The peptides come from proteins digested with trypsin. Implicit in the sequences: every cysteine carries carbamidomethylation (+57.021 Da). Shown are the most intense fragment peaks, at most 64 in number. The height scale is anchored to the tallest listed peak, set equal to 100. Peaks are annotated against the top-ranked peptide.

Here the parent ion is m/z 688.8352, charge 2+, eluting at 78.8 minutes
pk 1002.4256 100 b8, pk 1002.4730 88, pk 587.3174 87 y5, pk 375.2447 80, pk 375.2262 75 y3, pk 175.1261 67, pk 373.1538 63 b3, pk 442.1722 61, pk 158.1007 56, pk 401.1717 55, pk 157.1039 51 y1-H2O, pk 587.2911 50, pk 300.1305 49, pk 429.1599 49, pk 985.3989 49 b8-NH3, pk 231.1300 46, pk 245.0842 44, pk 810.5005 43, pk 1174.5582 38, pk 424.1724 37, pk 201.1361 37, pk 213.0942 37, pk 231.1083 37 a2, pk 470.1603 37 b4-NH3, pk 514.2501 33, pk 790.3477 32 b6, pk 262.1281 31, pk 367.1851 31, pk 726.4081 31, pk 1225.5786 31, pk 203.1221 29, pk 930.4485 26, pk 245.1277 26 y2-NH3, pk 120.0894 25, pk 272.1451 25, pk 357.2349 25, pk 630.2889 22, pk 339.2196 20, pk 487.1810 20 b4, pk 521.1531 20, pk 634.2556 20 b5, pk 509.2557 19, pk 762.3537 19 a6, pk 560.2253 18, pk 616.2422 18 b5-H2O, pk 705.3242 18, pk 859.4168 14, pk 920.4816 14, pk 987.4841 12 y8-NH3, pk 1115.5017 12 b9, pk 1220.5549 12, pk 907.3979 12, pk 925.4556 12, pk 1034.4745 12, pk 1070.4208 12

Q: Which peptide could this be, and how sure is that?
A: (pyro)-QFNNFRPDLSR
Confidence: 0.99
Runners-up: -

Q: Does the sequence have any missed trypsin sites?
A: There are none.

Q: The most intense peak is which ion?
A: The peak at m/z 1002.4256 is assigned to b8, which represents the first 8 residues (QFNNFRPD), charge 1+.